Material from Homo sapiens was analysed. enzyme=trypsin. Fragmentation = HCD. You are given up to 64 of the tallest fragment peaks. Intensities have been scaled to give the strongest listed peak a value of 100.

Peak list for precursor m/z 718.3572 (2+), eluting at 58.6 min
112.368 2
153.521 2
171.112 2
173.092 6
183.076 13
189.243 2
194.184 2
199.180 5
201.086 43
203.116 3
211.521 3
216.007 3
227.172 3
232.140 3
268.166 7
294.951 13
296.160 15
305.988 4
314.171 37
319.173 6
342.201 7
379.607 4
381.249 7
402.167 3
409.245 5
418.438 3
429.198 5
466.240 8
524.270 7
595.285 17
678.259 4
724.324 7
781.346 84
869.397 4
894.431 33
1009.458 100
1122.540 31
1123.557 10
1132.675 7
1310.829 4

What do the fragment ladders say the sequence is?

The neutral mass of the precursor (m/z 718.3572, 2+) is 1434.700 Da.

The y ladder begins at 19.018 (water plus a proton) and is read from the C-terminus:
y2 232.140: +213.122 = a gap that may be G + R, or N + V (this step gives no order)
y3 319.173: +87.033 = S
y4 466.240: +147.067 = F
y5 595.285: +129.045 = E
y6 724.324: +129.039 = E
y7 781.346: +57.022 = G
y8 894.431: +113.085 = L/I
y9 1009.458: +115.027 = D
y10 1122.540: +113.082 = L/I
Intact peptide (MH+) less the final y ion: 313.17 = unidentified residues

b series | from N-terminus | start H+ (1.007):
b2 201.086: +200.079 = a gap that may be A + E (this step gives no order)
b3 314.171: +113.085 = L/I

From these steps alone: {200.079}LLDLGEEFS{213.122}. Read L as L or I.

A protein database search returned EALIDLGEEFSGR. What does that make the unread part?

- EA: calculated 200.080, observed 200.079
- GR: calculated 213.123, observed 213.122
Its calculated mass is 1434.699 Da, and the precursor gives 1434.700.

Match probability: 0.99
Fragment ions: 171.112 [int(LG)], 173.092 [a2], 183.076 [b2-H2O], 201.086 [b2], 232.140 [y2], 296.160 [b3-H2O], 314.171 [b3], 319.173 [y3], 342.201 [int(LID)], 409.245 [b4-H2O], 429.198 [int(LGEE)], 466.240 [y4], 524.270 [b5-H2O], 595.285 [y5], 724.324 [y6], 781.346 [y7], 894.431 [y8], 1009.458 [y9], 1122.540 [y10]